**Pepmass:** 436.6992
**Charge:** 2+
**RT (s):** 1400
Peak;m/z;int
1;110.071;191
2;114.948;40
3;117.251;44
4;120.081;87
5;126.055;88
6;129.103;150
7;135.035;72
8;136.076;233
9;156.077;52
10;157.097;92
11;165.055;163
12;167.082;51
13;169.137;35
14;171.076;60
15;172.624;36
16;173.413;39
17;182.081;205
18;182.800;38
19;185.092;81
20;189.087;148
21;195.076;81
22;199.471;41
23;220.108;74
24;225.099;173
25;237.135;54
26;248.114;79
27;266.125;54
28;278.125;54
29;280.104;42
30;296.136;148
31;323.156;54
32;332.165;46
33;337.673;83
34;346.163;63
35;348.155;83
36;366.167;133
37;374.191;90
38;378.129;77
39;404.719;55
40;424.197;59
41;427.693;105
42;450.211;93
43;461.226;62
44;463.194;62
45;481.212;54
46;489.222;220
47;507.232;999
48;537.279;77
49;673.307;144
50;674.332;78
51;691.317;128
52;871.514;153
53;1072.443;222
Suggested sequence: HSAPGGPSY [99%]
Modified residues: none
Explained intensity: 55%
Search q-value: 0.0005
Protein: Anaphase-promoting complex subunit 1 (ANAPC1, Q9H1A4)
Residues: 645-653
Organism: Homo sapiens
Neutral mass: 871.384 Da
Assigned peaks:
mz,ion
507.23,b6
136.08,Imm-Y
489.22,b6-18
182.08,y1
110.07,Imm-H
225.10,b2
296.14,b3
673.31,b8-18
366.17,y3
691.32,b8
427.69,precursor-18(2+)
450.21,b5
157.10,int. PS-28
348.16,y3-18
185.09,int. PS
346.16,b8(2+)
278.13,b3-18
167.08,int. PS-18

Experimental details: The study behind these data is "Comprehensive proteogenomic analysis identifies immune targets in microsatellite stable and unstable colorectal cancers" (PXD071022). Sample species: Homo sapiens. Experimental condition: material: primary tumor tissue (sigmoid colon); clinical group: colon adenocarcinoma; extract: HLA class I peptides (W6/32 immunoprecipitation). No protease was added before measurement. The peptides were measured on Orbitrap Ascend.